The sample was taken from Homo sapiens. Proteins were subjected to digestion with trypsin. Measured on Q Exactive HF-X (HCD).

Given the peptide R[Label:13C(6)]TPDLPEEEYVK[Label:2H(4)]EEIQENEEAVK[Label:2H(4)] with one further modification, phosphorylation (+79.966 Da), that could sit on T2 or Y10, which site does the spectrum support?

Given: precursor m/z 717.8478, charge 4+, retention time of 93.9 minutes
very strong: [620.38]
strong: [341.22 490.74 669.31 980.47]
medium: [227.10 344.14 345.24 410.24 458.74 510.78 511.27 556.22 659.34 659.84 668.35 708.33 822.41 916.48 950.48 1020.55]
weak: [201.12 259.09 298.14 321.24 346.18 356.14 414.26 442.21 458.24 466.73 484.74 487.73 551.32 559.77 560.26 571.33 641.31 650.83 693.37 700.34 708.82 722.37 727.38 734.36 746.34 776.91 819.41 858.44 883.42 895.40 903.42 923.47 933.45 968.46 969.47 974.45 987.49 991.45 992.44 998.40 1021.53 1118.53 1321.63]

b_2 at 344.14, b_4 at 556.22 and b_5 at 669.31 can be matched with the modification on T2, but not with it on Y10. T2 bears the modification, and the peptide is R[Label:13C(6)]T[Phospho]PDLPEEEYVK[Label:2H(4)]EEIQENEEAVK[Label:2H(4)].

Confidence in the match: near certain
Fragment ions:
669.31,b_5
556.22,b_4
822.41,y_7
344.14,b_2
950.48,y_8
693.37,y_6
895.40,b_7
903.42,b_14^2+
641.31,a_5
571.33,b_5-H3PO4
458.24,b_4-H3PO4
356.14,internal PEE
858.44,y_14^2+
321.24,y_3
1321.63,y_11
933.45,y_8-NH3
466.73,y_8-H2O^2+
987.49,y_16^2+
727.38,y_12^2+
776.91,y_13^2+